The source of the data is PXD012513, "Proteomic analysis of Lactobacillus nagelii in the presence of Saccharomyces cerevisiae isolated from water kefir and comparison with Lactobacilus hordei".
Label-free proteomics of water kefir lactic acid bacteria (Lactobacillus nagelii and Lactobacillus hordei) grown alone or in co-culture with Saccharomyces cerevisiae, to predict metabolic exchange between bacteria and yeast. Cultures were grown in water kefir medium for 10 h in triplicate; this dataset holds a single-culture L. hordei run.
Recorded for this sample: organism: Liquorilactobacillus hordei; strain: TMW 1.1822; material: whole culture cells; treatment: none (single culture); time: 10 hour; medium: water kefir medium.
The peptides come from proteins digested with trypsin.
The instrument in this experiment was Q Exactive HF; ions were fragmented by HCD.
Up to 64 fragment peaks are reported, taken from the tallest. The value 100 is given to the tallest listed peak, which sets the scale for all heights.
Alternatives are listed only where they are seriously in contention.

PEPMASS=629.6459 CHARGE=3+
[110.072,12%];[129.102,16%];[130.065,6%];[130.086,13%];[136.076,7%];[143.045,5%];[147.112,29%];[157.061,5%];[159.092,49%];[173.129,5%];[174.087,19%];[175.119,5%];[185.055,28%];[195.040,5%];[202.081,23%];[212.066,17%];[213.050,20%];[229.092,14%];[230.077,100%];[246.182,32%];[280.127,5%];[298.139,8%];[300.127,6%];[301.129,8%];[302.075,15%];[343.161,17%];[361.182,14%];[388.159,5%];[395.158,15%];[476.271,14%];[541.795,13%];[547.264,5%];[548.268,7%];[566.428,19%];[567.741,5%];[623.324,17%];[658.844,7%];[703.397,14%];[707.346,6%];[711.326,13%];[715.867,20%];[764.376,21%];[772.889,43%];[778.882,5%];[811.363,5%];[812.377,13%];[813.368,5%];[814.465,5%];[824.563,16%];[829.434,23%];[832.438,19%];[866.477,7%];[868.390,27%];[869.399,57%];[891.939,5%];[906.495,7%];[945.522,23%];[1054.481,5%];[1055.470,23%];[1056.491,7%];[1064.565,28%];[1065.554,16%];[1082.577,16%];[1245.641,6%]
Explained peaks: y1 (147.112) | y2 (246.182) | y4 (476.271) | y6 (703.397) | y7 (832.438) | y8 (945.522) | y9 (1082.577) | y9++ (541.795) | y10 (1245.641) | y10++ (623.324) | y11++ (658.844) | y12++ (715.867) | y13++ (772.889) | y14++ (829.434) | b2 (230.077) | b3 (343.161) | y1-H2O (129.102) | y1-NH3 (130.086) | y9-H2O (1064.565) | y9-NH3 (1065.554) | y12-NH3++ (707.346) | y13-NH3++ (764.376) | b2-H2O (212.066) | b2-NH3 (213.050) | b14-H2O++ (812.377) | a2 (202.081) | internal NN (229.092) | internal NNA (300.127) | internal YH (301.129) | imm. H (110.072) | imm. Y (136.076)
Ranking: {"DNLNNAYHLENLTEVK": "99%"}
Modifications: none | Chemical formula: C81H127N23O29 | Mass error: -0.6 ppm | Bond coverage: 12 of 15 | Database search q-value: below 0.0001 | From protein: Transcriptional regulator (BSQ49_00880, A0A3Q8CWW5) | Position in protein: 79-94 | Taxon: Liquorilactobacillus hordei | Observed mass: 1885.916 Da